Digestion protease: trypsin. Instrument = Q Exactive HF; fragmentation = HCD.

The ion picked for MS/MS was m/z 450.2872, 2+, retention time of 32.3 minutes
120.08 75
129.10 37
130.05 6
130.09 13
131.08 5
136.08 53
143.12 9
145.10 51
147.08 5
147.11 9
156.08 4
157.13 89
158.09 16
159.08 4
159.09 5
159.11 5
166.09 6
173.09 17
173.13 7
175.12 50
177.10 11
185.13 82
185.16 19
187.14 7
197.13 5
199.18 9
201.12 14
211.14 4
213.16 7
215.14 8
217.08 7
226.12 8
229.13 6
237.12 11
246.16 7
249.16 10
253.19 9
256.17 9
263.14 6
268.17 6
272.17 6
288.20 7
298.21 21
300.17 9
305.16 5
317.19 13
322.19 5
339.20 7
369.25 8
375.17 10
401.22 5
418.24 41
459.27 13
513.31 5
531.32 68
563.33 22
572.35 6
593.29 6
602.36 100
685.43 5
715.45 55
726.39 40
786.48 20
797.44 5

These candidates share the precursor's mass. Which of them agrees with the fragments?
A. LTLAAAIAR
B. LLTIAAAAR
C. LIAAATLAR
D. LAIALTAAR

Pick D, LAIALTAAR.

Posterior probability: 0.99
Ion assignments: 145.10 internal TA-CO | 157.13 a2 | 158.09 y1-NH3 | 173.09 internal TA | 175.12 y1 | 185.13 b2 | 187.14 internal LT-CO | 197.13 internal LT-H2O | 215.14 internal LT | 229.13 y2-NH3 | 246.16 y2 | 256.17 internal AIA | 298.21 b3 | 300.17 y3-NH3 | 317.19 y3 | 369.25 b4 | 401.22 y4-NH3 | 418.24 y4 | 513.31 y5-H2O | 531.32 y5 | 602.36 y6 | 715.45 y7 | 786.48 y8